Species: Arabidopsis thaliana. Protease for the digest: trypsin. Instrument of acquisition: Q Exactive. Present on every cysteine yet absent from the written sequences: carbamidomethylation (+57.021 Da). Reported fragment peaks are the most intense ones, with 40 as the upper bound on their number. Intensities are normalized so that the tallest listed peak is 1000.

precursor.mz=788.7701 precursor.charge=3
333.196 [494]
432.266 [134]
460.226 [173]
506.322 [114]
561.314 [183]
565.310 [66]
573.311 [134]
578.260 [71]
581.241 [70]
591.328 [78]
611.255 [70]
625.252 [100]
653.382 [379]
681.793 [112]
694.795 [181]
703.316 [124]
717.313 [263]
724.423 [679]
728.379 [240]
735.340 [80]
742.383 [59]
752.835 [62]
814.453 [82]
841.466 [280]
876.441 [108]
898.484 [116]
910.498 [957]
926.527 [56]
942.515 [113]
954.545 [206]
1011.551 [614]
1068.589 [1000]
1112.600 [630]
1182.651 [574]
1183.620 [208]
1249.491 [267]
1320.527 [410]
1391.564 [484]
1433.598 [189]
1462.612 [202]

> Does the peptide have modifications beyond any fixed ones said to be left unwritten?
Modifications to report: none.

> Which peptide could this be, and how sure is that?
AVGVTHYLLGGIATTWAFFLAR
Estimated confidence: high, 99%
Close rivals: none found

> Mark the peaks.
  565.310 b6
  591.328 b12(2+)
  653.382 y5
  724.423 y6
  728.379 b7
  841.466 b8
  910.498 y7
  954.545 b9
  1011.551 b10
  1068.589 b11
  1112.600 y9
  1182.651 precursor(2+)
  1183.620 y10

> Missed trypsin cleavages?
Zero missed sites.

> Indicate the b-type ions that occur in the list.
b6, b7, b8, b9, b10, b11 and b12.

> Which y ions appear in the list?
y5, y6, y7, y9 and y10.

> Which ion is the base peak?
Ion: b11. m/z: 1068.589. Corresponds to the first 11 residues (AVGVTHYLLGG), charge 1+.